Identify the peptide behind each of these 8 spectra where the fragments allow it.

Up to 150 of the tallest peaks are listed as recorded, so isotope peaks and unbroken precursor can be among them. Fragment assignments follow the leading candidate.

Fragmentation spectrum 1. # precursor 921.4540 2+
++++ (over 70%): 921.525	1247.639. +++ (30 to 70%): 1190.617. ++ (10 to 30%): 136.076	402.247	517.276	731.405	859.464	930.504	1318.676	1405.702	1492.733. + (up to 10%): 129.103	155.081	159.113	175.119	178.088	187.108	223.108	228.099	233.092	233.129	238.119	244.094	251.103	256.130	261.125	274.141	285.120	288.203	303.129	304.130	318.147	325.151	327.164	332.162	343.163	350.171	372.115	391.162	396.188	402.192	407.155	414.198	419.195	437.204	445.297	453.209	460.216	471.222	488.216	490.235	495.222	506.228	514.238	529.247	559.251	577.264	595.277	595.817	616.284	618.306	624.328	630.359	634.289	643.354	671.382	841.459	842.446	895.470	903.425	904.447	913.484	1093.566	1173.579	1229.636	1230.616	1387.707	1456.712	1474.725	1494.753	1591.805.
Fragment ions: y1 = 175.119 | y2 = 288.203 | y3 = 402.247 | y4 = 517.276 | y5 = 630.359 | y6 = 731.405 | y7 = 859.464 | y8 = 930.504 | y9 = 1093.566 | y10 = 1190.617 | y10(2+) = 595.817 | y11 = 1247.639 | y11(2+) = 624.328 | y12 = 1318.676 | y13 = 1405.702 | y14 = 1492.733 | y15 = 1591.805 | b2 = 251.103 | b3 = 350.171 | b4 = 437.204 | b6 = 595.277 | y7-H2O = 841.459 | y7-NH3 = 842.446 | y8-NH3 = 913.484 | y10-NH3 = 1173.579 | y11-H2O = 1229.636 | y11-NH3 = 1230.616 | y13-H2O = 1387.707 | y14-H2O = 1474.725 | b2-H2O = 233.092 | b3-H2O = 332.162 | b4-H2O = 419.195 | b5-H2O = 506.228 | b6-H2O = 577.264 | b7-H2O = 634.289 | a2 = 223.108 | internal GP = 155.081 | internal SV-CO = 159.113 | internal SV = 187.108 | internal PY-CO = 233.129 | internal SVS-H2O = 256.130 | internal PY = 261.125 | internal SVS = 274.141 | internal SSAG = 303.129 | internal GPY = 318.147 | internal IDN = 343.163 | imm(Y) = 136.076
Top hit: YSVSSAGPYAQTIDNLR - 0.99
Peptide ends: one end was not made by the enzyme

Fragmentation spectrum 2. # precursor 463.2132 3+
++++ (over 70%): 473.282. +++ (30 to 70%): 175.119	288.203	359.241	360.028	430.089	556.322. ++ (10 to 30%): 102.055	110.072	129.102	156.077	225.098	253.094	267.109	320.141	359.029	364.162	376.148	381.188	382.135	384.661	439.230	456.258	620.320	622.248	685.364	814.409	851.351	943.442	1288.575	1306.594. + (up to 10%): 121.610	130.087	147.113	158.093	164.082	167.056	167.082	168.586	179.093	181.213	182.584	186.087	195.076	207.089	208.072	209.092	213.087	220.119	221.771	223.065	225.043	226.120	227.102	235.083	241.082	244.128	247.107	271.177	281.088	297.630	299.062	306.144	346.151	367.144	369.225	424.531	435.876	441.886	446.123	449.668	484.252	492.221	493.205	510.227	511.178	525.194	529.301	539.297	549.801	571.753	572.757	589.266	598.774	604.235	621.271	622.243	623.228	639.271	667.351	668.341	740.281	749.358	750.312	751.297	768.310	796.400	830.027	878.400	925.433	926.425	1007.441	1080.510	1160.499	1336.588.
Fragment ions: y1 = 175.119 | y2 = 288.203 | y3 = 359.241 | y4 = 473.282 | y5 = 620.320 | y6 = 749.358 | y7 = 878.400 | y8 = 1007.441 | y9(2+) = 572.757 | b2 = 244.128 | b3 = 381.188 | b4 = 510.227 | b5 = 639.271 | b5(2+) = 320.141 | b6 = 768.310 | b6(2+) = 384.661 | y1-NH3 = 158.093 | y2-NH3 = 271.177 | y4-NH3 = 456.258 | y5-CH4SO = 556.322 | y6-CH4SO = 685.364 | y7-CH4SO = 814.409 | y8-CH4SO = 943.442 | y9-CH4SO = 1080.510 | b2-H2O = 226.120 | b2-NH3 = 227.102 | b3-NH3 = 364.162 | b3-NH3(2+) = 182.584 | b4-H2O = 492.221 | b4-NH3 = 493.205 | b4-NH3(2+) = 247.107 | b5-H2O = 621.271 | b5-NH3 = 622.248 | b6-H2O = 750.312 | b6-NH3 = 751.297 | b6-NH3(2+) = 376.148 | b7-CH4SO = 851.351 | b7-NH3(2+) = 449.668 | internal NA = 186.087 | internal N[+0.9840]H-CO = 225.098 | internal N[+0.9840]H = 253.094 | internal HE = 267.109 | internal N[+0.9840]HE = 382.135 | internal N[+0.9840]HEE = 511.178 | internal HEEE = 525.194 | imm(E) = 102.055 | imm(H) = 110.072
Top hit: KN[+0.9840]HEEEM[+15.9949]NALR - 0.95

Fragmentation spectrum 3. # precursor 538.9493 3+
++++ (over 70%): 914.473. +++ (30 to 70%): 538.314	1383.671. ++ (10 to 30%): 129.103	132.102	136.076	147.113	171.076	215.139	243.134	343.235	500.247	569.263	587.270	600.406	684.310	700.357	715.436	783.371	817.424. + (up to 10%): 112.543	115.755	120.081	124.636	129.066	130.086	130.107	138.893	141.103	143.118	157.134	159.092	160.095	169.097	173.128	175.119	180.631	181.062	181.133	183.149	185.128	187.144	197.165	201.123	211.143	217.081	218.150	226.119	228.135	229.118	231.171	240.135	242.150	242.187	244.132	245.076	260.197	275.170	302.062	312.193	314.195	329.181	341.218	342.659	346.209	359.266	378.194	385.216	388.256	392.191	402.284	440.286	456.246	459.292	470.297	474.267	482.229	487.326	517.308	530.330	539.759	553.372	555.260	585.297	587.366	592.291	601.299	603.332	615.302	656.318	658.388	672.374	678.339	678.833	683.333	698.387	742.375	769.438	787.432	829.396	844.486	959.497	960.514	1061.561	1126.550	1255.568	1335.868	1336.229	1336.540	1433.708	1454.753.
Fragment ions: y1 = 132.102 | y2 = 231.171 | y6 = 817.424 | y7 = 914.473 | y10(2+) = 615.302 | b4 = 385.216 | b5 = 500.247 | b6 = 587.270 | b7 = 700.357 | b12 = 1383.671 | b2-NH3 = 169.097 | b3-NH3 = 240.135 | b3-H2O(2+) = 120.081 | b5-H2O = 482.229 | b6-H2O = 569.263 | b7-NH3 = 683.333 | internal PWRDE = 684.310 | imm(W) = 159.092 | imm(W) M+1 = 160.095
Top hit: KGAQDSIPWRDEVL via the M+1 peak - 0.99

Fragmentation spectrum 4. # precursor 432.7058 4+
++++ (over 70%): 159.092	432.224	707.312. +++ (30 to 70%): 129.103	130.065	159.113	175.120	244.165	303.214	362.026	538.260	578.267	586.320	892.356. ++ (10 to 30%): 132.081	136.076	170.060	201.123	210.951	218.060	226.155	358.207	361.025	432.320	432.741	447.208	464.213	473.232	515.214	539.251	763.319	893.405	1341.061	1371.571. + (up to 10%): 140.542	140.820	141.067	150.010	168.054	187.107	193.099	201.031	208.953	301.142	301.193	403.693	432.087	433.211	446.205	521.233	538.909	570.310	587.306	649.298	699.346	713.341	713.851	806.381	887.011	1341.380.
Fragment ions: y1 = 175.120 | y2 = 303.214 | y4 = 578.267 | y5 = 707.312 | y6 = 806.381 | y6(2+) = 403.693 | y7 = 893.405 | y7(2+) = 447.208 | b4 = 464.213 | b5 = 521.233 | b6 = 649.298 | y12-NH3(2+) = 763.319 | b4-H2O = 446.205 | imm(Y) = 136.076 | imm(W) = 159.092
Top hit: KGYN[+0.9840]GQWSVEC[+57.0215]DKR - 0.75 / KGYNGQWSVEC[+57.0215]DKR via the M+1 peak - 0.15
Deamidation and a 13C precursor both add about 1 Da.

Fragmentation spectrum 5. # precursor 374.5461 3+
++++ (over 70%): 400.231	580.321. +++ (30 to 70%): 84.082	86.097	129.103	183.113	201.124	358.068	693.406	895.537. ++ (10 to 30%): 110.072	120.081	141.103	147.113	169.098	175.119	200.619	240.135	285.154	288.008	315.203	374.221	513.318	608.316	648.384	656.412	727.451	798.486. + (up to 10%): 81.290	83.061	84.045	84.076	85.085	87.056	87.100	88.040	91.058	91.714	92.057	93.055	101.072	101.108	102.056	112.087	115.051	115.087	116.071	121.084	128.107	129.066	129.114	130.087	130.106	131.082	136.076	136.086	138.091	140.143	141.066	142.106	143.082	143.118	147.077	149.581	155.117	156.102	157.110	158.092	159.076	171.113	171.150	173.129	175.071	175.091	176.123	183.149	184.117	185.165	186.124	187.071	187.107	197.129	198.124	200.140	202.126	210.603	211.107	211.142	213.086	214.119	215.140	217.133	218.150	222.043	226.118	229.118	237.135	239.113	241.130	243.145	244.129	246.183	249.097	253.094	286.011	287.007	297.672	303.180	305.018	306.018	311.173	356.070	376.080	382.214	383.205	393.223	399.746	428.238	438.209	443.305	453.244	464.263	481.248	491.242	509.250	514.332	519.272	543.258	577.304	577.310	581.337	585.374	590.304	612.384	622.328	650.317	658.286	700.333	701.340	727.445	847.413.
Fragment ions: y1 = 175.119 | y2 = 303.180 | y3 = 400.231 | y3(2+) = 200.619 | y4 = 513.318 | y5 = 612.384 | b2 = 253.094 | b4 = 438.209 | b5 = 509.250 | b6 = 608.316 | y1-H2O = 157.110 | y1-NH3 = 158.092 | y3-NH3 = 383.205 | b4-H2O(2+) = 210.603 | b5-H2O = 491.242 | b6-H2O = 590.304 | a6 = 580.321 | imm(Q-NH3) = 84.045 | imm(K-NH3) = 84.082 | imm(L/I) = 86.097 | imm(D) = 88.040 | imm(Q) = 101.072 | imm(K) = 101.108 | imm(H) = 110.072 | imm(R-NH3) = 112.087 | imm(R) = 129.114 | imm(K-NH3) M+1 = 85.085 | imm(L/I) M+1 = 87.100 | y1 M+1 = 176.123
Top hit: HDKGAVIPQR via the M+1 peak - 0.99

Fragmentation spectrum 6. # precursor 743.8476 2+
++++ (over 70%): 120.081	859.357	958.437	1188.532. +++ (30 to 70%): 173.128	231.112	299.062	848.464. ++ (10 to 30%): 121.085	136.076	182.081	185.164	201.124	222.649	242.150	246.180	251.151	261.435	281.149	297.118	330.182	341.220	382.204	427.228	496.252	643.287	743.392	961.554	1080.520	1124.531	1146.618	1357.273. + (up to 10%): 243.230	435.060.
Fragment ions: y1 = 182.081 | y2 = 281.149 | y3 = 382.204 | b2 = 251.151 | b5 = 496.252 | b6 = 643.287 | b8 = 859.357 | b9 = 958.437 | b11-H2O = 1188.532 | internal TV-CO = 173.128 | internal TV = 201.124 | imm(F) = 120.081 | imm(Y) = 136.076 | imm(F) M+1 = 121.085
Top hit: IHSSAM[+15.9949]TDVFTVY - 0.99
Peptide ends: one end was not made by the enzyme

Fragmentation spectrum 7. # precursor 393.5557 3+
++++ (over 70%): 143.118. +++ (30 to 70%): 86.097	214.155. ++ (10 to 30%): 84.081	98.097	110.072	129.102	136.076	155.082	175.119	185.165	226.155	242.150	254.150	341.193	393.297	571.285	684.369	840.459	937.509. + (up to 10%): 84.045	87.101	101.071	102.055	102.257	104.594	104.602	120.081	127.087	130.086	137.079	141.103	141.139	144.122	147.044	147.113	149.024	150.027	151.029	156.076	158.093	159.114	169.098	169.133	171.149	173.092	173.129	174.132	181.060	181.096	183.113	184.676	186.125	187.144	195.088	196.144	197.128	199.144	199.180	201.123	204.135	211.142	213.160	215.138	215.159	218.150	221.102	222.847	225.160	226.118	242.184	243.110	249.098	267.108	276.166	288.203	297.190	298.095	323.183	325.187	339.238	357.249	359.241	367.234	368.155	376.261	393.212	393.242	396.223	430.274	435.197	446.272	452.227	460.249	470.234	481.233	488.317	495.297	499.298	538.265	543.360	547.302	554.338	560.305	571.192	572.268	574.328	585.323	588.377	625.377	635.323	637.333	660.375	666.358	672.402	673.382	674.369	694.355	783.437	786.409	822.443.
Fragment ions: y1 = 147.113 | y2 = 204.135 | y3 = 341.193 | y4 = 470.234 | y5 = 571.285 | y6 = 684.369 | y7 = 783.437 | y8 = 840.459 | y9 = 937.509 | b2 = 242.150 | b4 = 396.223 | b5 = 495.297 | y1-H2O = 129.102 | y1-NH3 = 130.086 | y2-H2O = 186.125 | y3-H2O = 323.183 | y4-H2O = 452.227 | y6-H2O = 666.358 | y8-H2O = 822.443 | y9-H2O(2+) = 460.249 | a1 = 143.118 | a2 = 214.155 | internal PG-CO = 127.087 | internal AP-CO = 141.103 | internal PG = 155.082 | internal AP = 169.098 | internal VL-CO = 185.165 | internal LT-CO = 187.144 | internal HG = 195.088 | internal LT-H2O = 197.128 | internal VL = 213.160 | internal LT = 215.138 | internal APG = 226.118 | internal EH-H2O = 249.098 | internal PGV = 254.150 | internal EH = 267.108 | internal APGV = 325.187 | internal PGVL = 367.234 | internal TEH = 368.155 | imm(E-H2O) = 84.045 | imm(K-NH3) = 84.081 | imm(L/I) = 86.097 | imm(E) = 102.055 | imm(H) = 110.072 | imm(L/I) M+1 = 87.101 | a1 M+1 = 144.122 | a2 M+1 = 215.159
Top hit: [+57.0215]-IAPGVLTEHGK - 0.65 / none of these - 0.35

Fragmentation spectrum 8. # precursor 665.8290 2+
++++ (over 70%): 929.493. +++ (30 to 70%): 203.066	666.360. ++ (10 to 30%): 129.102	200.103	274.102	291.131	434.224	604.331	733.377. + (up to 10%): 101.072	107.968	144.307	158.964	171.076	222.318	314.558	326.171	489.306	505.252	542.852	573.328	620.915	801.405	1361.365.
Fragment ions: y4 = 434.224 | y6 = 604.331 | y7 = 733.377 | y9 = 929.493 | b2 = 203.066 | b3 = 274.102 | y1-H2O = 129.102 | internal AQ = 200.103 | internal PVE = 326.171 | imm(Q) = 101.072
Top hit: SDAQPVEVAGETK - 0.99
Peptide ends: one end was not made by the enzyme

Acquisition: The sample is from Verticillium dahliae JR2. The study characterises the four velvet proteins of the plant-pathogenic fungus Verticillium dahliae (Vel1, Vel2, Vel3, Vos1) in development, secondary metabolism and tomato infection. For the proteomics part, GFP-tagged velvet proteins were affinity-purified from vegetative mycelium with GFP-Trap beads and compared with free GFP and wild-type controls to find interaction partners. Enzymatic digestion was performed using trypsin. The instrument used was Q Exactive HF. The peak lists were processed by MaxQuant, which moves fragments of known charge to their 1+ m/z.